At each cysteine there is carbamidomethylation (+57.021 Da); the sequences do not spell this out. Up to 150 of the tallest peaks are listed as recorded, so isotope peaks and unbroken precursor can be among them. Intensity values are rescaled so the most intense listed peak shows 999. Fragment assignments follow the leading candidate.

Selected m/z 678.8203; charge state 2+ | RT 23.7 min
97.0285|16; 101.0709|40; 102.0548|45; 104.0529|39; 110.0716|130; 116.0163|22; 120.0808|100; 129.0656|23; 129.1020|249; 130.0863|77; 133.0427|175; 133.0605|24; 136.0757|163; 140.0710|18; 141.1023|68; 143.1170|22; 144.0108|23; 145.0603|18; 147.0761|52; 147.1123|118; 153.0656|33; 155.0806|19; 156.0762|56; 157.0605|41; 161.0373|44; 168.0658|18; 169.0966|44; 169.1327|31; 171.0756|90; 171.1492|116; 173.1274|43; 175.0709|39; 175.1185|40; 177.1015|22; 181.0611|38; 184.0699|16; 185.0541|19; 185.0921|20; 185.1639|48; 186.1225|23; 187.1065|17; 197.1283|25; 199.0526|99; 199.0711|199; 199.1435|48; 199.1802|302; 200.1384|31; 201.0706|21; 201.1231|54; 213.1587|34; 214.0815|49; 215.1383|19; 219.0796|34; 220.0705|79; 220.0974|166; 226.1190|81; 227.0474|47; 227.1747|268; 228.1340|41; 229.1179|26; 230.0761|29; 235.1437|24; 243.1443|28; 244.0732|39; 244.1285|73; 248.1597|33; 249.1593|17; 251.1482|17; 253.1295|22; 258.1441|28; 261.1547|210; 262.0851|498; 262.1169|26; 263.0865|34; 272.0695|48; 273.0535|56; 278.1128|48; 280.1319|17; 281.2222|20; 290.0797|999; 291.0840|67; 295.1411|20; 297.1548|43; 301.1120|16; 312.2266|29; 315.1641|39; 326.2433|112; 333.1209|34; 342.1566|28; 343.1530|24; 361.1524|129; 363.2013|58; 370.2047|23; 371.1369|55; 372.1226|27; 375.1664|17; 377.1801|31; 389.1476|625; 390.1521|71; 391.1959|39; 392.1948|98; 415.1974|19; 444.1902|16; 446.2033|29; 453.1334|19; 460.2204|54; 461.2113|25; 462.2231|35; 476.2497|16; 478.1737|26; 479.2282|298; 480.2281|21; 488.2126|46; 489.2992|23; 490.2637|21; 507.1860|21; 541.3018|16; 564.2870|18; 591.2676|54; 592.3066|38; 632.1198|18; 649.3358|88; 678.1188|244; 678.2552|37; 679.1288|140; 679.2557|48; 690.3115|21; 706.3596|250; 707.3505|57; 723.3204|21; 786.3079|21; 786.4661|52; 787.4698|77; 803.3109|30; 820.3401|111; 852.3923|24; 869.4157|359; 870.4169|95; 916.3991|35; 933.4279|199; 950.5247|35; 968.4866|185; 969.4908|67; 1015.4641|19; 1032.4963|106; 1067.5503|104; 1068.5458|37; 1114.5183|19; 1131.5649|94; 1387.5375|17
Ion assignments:
y1: 147.1123
y2: 261.1547
y3: 392.1948
y4: 479.2282
y5: 592.3066
y6: 649.3358
y7: 706.3596
y8: 869.4157
y9: 968.4866
y10: 1067.5503
b2: 290.0797
b3: 389.1476
b4: 488.2126
y1-H2O: 129.1020
y1-NH3: 130.0863
y2-H2O: 243.1443
y2-NH3: 244.1285
y3-NH3: 375.1664
y4-H2O: 461.2113
y8-NH3: 852.3923
b2-H2O: 272.0695
b3-H2O: 371.1369
a1: 133.0427
a2: 262.0851
a3: 361.1524
a4: 460.2204
int. VV-CO: 171.1492
int. IS-CO: 173.1274
int. VV: 199.1435
int. SM-H2O: 201.0706
int. IS: 201.1231
int. SM: 219.0796
int. GGI: 228.1340
int. EV: 229.1179
int. GIS: 258.1441
int. YGG: 278.1128
int. GGIS: 315.1641
int. SMN: 333.1209
int. VYGG: 377.1801
int. YGGI: 391.1959
int. ISMN: 446.2033
imm(E): 102.0548
imm(M): 104.0529
imm(Y): 136.0757
a2 13C: 263.0865
b2 13C: 291.0840
b3 13C: 390.1521
y4 13C: 480.2281
y8 13C: 870.4169
y9 13C: 969.4908
y10 13C: 1068.5458
Possible identities:
* CEVVYGGISMNK, 99%
Chemical formula: C57H93N15O19S2; Monoisotopic mass: 1355.6214 Da; Precursor mass error: +3.5 ppm; Bonds covered: 10 of 11; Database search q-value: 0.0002; Taxon: Plasmodium falciparum; Observed mass: 1355.626 Da; Order taken from the database: C1-E2

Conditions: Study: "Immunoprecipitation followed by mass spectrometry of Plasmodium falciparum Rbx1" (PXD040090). Source species: Plasmodium falciparum 3D7. Sample conditions: genotype: episomal PfRbx1-myc expression; treatment: Myc-Trap immunoprecipitation; extract: anti-Myc immunoprecipitate eluate. Proteins were subjected to digestion with trypsin. Instrument: Q Exactive HF (fragmentation by HCD).